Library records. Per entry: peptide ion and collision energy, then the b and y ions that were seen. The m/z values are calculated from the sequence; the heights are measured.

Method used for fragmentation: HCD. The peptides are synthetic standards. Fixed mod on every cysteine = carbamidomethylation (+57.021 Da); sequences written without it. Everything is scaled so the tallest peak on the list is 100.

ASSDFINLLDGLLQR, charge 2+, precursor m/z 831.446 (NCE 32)
159.076 10 b2
175.119 20 y1
303.178 11 y2
361.135 17 b4
416.262 15 y3
508.204 17 b5
529.346 5 y4
586.367 79 y5
621.288 5 b6
701.394 47 y6
735.331 3 b7
814.478 74 y7
848.415 6 b8
927.562 35 y8
961.499 1 b9
1041.605 100 y9
1154.689 43 y10
1301.758 11 y11
1416.785 5 y12
1503.817 2 y13

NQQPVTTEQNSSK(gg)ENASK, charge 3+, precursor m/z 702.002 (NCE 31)
147.113 4 y1
234.145 7 y2
243.109 43 b2
305.182 5 y3
371.167 26 b3
419.225 7 y4
548.267 7 y5
668.310 4 y11^2+
718.834 6 y12^2+
769.358 14 y13^2+
790.405 6 y6
818.892 5 y14^2+
867.419 100 y15^2+
877.437 9 y7
964.469 14 y8
1078.512 15 y9
1206.571 6 y10
1335.614 5 y11
1436.661 3 y12

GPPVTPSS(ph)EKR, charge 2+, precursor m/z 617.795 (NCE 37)
155.081 100 b2
175.119 23 y1
252.134 54 b3
303.214 20 y2
351.203 15 b4
432.257 13 y3
452.250 19 b5
589.284 7 y10^2+
599.255 6 y4
783.340 28 y6
884.387 18 y7
1080.509 50 y9

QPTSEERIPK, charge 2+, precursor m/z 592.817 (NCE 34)
147.113 91 y1
226.119 7 b2
244.166 90 y2
429.738 7 y7^2+
480.261 8 y8^2+
513.351 20 y4
519.764 44 b9^2+
528.788 14 y9^2+
642.393 44 y5
771.436 25 y6
828.385 7 b7
858.468 36 y7
959.516 100 y8
1038.521 27 b9
1056.568 7 y9

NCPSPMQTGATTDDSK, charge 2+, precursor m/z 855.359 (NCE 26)
147.113 4 y1
234.145 8 y2
275.081 52 b2
349.172 5 y3
459.166 6 b4
565.246 4 y5
626.280 19 y12^2+
666.294 5 y6
718.322 100 y14^2+
794.353 8 y8
798.337 16 y15^2+
895.400 7 y9
1023.459 6 y10
1251.552 35 y12
1338.584 7 y13
1435.637 62 y14
1476.573 4 b14
1563.605 5 b15

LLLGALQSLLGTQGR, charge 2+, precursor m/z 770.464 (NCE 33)
175.119 5 y1
227.175 78 b2
232.140 10 y2
340.259 7 b3
360.199 11 y3
397.281 6 b4
461.247 12 y4
468.318 32 b5
480.267 1 y9^2+
518.268 81 y5
581.402 9 b6
631.352 55 y6
657.380 4 y13^2+
709.461 3 b7
744.436 33 y7
796.493 6 b8
831.468 100 y8
909.577 2 b9
959.527 95 y9
1072.611 61 y10
1143.648 23 y11
1200.670 73 y12
1313.754 30 y13

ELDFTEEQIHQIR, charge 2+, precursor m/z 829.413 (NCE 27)
175.119 31 y1
288.203 27 y2
358.161 31 b3
416.262 52 y3
553.320 100 y4
577.302 18 y9^2+
650.836 38 y10^2+
666.405 36 y5
708.349 74 y11^2+
794.463 49 y6
923.506 63 y7
1052.548 61 y8
1153.596 58 y9
1242.564 22 b10
1300.664 25 y10
1415.691 32 y11

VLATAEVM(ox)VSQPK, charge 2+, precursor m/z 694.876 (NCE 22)
213.160 55 b2
244.166 100 y2
284.197 27 b3
372.224 27 y3
385.245 18 b4
456.282 9 b5
459.256 18 y4
553.282 18 y10^2+
558.325 18 y5
585.324 18 b6
588.800 36 y11^2+
645.342 9 y12^2+
684.393 9 b7
705.360 36 y6
804.428 36 y7
930.496 18 b9
933.471 64 y8
1004.508 45 y9
1017.529 18 b10
1105.556 45 y10
1145.587 27 b11
1176.593 64 y11

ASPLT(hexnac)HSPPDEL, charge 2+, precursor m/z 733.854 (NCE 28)
132.102 4 y1
159.076 17 b2
473.224 6 y4
570.277 100 y5
654.820 9 y10^2+
657.309 19 y6
794.368 14 y7

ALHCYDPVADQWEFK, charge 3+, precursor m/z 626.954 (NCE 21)
147.113 5 y1
294.181 10 y2
322.187 1 b3
369.184 3 y5^2+
380.658 15 b6^2+
423.224 5 y3
426.698 4 y6^2+
429.184 87 b7^2+
462.217 19 y7^2+
478.718 37 b8^2+
514.237 21 b9^2+
560.277 28 y9^2+
571.750 5 b10^2+
609.303 14 y4
617.791 2 y10^2+
635.780 3 b11^2+
645.281 2 b5
728.819 3 b12^2+
737.362 9 y5
760.308 37 b6
793.341 4 b13^2+
852.389 33 y6
857.361 33 b7
866.875 2 b14^2+
923.426 100 y7
956.429 15 b8
1022.494 3 y8
1027.467 3 b9
1119.547 4 y9